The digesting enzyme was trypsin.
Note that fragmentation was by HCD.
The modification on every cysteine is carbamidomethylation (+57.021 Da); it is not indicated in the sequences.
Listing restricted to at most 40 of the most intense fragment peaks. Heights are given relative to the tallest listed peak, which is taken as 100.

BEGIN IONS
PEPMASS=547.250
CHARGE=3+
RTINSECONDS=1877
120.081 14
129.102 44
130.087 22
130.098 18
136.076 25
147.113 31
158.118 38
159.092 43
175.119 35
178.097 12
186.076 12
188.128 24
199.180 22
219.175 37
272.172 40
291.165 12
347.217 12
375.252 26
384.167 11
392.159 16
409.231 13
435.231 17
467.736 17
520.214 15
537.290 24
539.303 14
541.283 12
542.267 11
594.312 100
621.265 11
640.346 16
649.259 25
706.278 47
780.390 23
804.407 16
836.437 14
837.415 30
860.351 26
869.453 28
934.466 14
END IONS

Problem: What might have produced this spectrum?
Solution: (ac)-YGEAGEGPGWGGAHPR
Confidence: 90%

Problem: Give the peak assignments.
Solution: {"immonium Y": 136.076, "immonium W": 159.092, "y1": 175.119, "y2": 272.172, "y3": 409.231, "y9++": 467.736, "y5": 537.290, "y6": 594.312, "b7": 706.278, "y7": 780.390, "y8": 837.415, "b9": 860.351, "y9": 934.466}

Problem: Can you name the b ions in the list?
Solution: b7 and b9.

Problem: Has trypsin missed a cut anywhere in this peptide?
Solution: No, none.